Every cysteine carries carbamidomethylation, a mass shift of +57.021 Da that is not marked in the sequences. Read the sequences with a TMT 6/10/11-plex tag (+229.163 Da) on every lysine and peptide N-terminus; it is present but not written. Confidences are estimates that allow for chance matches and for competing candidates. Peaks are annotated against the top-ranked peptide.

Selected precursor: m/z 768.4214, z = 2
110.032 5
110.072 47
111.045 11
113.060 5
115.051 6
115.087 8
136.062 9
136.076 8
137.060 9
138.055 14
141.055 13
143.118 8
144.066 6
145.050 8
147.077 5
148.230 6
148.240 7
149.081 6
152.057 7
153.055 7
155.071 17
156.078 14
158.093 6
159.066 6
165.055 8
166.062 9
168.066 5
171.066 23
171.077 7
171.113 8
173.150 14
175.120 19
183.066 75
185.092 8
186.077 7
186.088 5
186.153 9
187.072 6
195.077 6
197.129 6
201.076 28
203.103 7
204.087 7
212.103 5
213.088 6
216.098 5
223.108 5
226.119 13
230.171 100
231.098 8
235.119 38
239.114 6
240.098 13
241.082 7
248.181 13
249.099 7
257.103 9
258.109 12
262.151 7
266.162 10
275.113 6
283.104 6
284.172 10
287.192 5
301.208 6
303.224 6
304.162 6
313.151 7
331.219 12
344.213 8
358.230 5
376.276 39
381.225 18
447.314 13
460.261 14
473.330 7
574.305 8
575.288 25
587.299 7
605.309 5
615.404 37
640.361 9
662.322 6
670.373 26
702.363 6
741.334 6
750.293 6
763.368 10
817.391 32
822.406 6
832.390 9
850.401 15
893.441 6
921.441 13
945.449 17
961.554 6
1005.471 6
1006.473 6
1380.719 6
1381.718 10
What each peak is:
mz,ion
230.171,intact tag
376.276,y1
615.404,y4
575.288,b3
850.401,b6
460.261,b2
447.314,y2
921.441,b7
331.219,b1
763.368,b5
832.390,b6-H2O
961.554,y8
893.441,a7
662.322,b4
822.406,a6
303.224,a1
ID: TEN[+0.9840]STSAPAAK
Certainty: 99%
Chemical formula: C59[13C]8H112N14[15N]2O24; Error: +2.5 ppm; Share of listed intensity explained: 26%; Taxon: Mus musculus

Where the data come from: Sample origin: Mus musculus. Recorded for this sample: strain: C57BL/6J; material: pancreatic islets.